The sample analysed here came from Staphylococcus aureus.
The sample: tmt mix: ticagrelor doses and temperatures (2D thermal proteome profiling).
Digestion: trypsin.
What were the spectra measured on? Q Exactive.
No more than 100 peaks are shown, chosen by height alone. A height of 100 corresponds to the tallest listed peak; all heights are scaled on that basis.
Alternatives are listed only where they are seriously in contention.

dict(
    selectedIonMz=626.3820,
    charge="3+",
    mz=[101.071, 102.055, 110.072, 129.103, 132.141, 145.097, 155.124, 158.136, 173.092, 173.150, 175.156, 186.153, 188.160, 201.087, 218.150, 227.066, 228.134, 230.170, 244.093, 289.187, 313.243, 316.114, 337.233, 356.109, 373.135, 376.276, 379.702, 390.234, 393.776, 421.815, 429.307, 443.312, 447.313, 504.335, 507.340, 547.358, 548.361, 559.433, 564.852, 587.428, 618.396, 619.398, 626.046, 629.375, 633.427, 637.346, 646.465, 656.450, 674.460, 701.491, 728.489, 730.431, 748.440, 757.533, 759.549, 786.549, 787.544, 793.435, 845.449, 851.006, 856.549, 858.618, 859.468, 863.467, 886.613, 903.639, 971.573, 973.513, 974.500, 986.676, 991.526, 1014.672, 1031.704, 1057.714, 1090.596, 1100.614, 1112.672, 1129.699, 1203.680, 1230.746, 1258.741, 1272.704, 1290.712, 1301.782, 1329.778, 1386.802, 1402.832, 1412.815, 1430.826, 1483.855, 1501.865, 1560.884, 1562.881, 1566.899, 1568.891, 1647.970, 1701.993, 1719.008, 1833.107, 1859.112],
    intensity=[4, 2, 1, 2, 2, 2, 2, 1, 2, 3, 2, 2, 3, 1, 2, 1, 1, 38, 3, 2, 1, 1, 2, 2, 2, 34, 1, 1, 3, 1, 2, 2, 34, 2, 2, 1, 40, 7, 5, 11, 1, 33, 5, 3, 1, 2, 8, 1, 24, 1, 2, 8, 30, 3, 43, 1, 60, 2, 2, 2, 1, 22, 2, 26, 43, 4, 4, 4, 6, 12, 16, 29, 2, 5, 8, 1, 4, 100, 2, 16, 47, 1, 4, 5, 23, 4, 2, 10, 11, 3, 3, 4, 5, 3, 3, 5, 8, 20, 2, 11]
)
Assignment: [+229.1629]-K[+229.1629]SLVQDEATAK[+229.1629] (prob. 99%)
Theoretical neutral mass: 1876.1238 Da | Backbone bonds with an ion: 10 of 10 | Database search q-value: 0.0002 | Protein: ATP-dependent protease ATPase subunit HslU (hslU, P63796)
Peaks accounted for: immonium Q 101.071; immonium E 102.055; internal AT-28 145.097; internal AT 173.092; internal EA 201.087; internal VQ 228.134; intact tag 230.170; internal QD 244.093; internal DEA 316.114; internal QDE 373.135; y1 376.276; y2 447.313; y3 548.361; a1 559.433; b1 587.428; y4 619.398; y10-17^2+ 637.346; a2 646.465; b2-18 656.450; b2 674.460; y5-18 730.431; y5 748.440; a3 759.549; b3 787.544; y6-18 845.449; a4 858.618; y6 863.467; b4 886.613; y7-18 973.513; y7-17 974.500; a5 986.676; y7 991.526; b5 1014.672; y8 1090.596; b6-17 1112.672; b6 1129.699; y9 1203.680; a7 1230.746; b7 1258.741; y10-18 1272.704; y10 1290.712; a8 1301.782; b8 1329.778; a9 1402.832; b9-18 1412.815; b9 1430.826; b10-18 1483.855; b10 1501.865